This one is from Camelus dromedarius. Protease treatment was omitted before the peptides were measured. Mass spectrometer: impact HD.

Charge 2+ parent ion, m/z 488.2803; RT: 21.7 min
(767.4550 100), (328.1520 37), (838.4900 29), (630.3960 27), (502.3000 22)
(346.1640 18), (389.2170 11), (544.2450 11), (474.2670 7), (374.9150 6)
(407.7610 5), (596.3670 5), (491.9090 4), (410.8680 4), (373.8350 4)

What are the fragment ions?
389.22 -> y_3 | 502.30 -> y_4 | 630.40 -> y_5 | 767.46 -> y_6 | 838.49 -> y_7 | 346.16 -> b_3 | 328.15 -> b_3-18

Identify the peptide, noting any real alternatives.
HAHKLRVD, very high